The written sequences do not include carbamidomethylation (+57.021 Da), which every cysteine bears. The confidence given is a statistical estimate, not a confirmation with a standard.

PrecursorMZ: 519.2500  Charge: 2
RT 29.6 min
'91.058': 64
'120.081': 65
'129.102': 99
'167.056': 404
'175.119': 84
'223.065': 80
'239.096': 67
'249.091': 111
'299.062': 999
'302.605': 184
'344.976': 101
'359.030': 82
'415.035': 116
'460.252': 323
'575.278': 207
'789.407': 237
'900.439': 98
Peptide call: M[+15.9949]TTLDGVER
Estimated probability: 99%
PTMs: oxidation on M1
Calculated mass: 1036.4859 Da
Mass error: -0.4 ppm
Source protein: Phenylalanine--tRNA ligase beta subunit (pheT, A0AAJ5VDG8)
Measured neutral mass: 1036.485 Da
Order taken from the database: M1-T2, T3-L4, G6-E8
Annotation:
- 175.119: y1
- 249.091: b2
- 460.252: y4
- 575.278: y5
- 789.407: y7

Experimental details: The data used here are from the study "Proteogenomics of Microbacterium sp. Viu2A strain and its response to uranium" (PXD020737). The sample was obtained from Microbacterium sp. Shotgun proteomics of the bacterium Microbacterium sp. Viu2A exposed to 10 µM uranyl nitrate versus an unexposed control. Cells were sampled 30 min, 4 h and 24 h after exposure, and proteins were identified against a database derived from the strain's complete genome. Recorded for this sample: strain: Viu2A. Cleavage enzyme: trypsin. Instrument: Q Exactive HF.